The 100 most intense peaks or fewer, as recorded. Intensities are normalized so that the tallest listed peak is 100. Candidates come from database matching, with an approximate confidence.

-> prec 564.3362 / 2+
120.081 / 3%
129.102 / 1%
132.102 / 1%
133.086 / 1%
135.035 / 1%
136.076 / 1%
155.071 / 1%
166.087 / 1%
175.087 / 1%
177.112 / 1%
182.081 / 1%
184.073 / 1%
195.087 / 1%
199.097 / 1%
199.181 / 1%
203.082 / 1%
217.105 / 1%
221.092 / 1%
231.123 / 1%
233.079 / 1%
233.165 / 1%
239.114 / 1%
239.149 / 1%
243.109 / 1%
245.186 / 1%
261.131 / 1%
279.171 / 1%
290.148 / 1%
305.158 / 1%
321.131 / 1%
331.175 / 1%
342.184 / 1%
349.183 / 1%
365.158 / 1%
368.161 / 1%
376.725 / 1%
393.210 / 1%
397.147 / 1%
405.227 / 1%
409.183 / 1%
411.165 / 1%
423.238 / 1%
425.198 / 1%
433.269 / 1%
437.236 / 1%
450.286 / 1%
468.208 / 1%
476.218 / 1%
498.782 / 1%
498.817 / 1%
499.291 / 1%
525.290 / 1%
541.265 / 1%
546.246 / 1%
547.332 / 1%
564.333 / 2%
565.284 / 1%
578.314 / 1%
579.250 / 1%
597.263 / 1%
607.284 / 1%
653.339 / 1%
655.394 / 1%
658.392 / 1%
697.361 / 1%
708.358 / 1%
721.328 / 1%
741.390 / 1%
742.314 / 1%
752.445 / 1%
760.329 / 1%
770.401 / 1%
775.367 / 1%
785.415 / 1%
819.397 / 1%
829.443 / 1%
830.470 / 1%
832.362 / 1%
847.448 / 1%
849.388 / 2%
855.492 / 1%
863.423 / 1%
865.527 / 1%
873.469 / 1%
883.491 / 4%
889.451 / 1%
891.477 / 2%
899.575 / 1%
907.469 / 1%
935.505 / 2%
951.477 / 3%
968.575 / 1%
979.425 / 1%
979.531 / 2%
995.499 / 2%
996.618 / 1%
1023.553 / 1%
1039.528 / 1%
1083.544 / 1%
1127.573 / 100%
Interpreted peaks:
mz,ion
132.10,y1
136.08,Y immonium
245.19,y2
342.18,b3
450.29,y7^2
498.78,b8^2
498.82,y8^2
564.33,p^2
658.39,y5
770.40,b6
855.49,a7
883.49,b7
899.58,y7
979.53,b8-NH3
996.62,y8
Candidate peptides:
- MPLKHYLLL 0.45
Neutral mass: 1126.658 Da

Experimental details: Organism: Homo sapiens. No protease digestion was performed before the peptides were measured. The instrument used was Orbitrap Ascend.